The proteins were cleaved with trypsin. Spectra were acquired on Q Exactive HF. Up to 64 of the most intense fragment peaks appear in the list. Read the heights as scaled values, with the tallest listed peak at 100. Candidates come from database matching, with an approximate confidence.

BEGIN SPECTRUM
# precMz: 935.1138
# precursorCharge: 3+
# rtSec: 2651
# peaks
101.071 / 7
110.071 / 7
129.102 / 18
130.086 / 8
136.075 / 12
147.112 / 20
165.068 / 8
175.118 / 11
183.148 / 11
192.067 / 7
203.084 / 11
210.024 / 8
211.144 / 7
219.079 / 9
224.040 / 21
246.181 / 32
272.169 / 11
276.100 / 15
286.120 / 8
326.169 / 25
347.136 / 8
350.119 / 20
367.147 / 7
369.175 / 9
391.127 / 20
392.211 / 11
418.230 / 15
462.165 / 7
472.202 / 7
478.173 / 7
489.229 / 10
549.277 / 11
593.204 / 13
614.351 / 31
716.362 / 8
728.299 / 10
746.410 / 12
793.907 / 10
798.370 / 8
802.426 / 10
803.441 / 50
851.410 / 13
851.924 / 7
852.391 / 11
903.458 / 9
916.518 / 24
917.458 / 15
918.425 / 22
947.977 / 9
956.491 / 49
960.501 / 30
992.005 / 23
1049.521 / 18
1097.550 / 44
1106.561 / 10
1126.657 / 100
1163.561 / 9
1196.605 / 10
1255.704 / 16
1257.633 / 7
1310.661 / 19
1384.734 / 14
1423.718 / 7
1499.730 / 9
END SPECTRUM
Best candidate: MAM[Oxidation]QDLDAPIDYINVHGTSTPVGDVK [likely]; M[Oxidation]AMQDLDAPIDYINVHGTSTPVGDVK [long shot]
Observed mass: 2802.320 Da
Fragment ions for the first candidate: 101.071 immonium Q; 110.071 immonium H; 129.102 y1-H2O; 130.086 y1-NH3; 136.075 immonium Y; 147.112 y1; 183.148 internal-PI-CO; 203.084 b2; 211.144 internal-PI; 219.079 internal-AM[Oxidation]; 246.181 y2; 276.100 internal-M[Oxidation]Q; 286.120 b3-CH4SO; 326.169 internal-PID; 347.136 internal-AM[Oxidation]Q; 350.119 b3; 369.175 internal-PVGD; 391.127 internal-M[Oxidation]QD; 418.230 y4; 462.165 internal-AM[Oxidation]QD; 472.202 internal-QDLD; 478.173 b4; 489.229 internal-PIDY; 549.277 y11++; 593.204 b5; 614.351 y6; 716.362 internal-PIDYIN; 793.907 y15++; 802.426 y8; 851.410 y16++; 903.458 y9; 947.977 y18-NH3++; 956.491 y18++; 960.501 y10; 992.005 y19++; 1049.521 y20++; 1097.550 y11; 1163.561 y22++; 1196.605 y12; 1310.661 y13